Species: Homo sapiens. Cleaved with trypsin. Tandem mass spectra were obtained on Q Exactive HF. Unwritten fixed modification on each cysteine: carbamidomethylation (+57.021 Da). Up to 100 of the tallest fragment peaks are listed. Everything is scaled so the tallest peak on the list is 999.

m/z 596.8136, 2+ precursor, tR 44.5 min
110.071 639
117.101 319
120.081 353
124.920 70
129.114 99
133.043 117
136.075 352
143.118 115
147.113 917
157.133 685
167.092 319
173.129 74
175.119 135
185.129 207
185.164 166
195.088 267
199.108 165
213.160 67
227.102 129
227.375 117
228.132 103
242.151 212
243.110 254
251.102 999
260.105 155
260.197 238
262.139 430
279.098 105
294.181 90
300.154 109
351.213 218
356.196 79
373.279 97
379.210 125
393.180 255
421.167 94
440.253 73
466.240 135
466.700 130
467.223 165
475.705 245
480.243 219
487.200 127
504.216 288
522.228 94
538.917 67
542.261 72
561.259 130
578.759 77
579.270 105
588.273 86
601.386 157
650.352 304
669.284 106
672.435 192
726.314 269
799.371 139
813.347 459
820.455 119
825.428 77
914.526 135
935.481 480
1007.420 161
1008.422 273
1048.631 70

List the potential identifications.
DYNQAVEILK (prob. 99%)

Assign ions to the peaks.
136.075 is immonium Y; 147.113 is y1; 251.102 is a2; 260.197 is y2; 279.098 is b2; 300.154 is internal AVE; 373.279 is y3; 601.386 is y5; 672.435 is y6; 914.526 is y8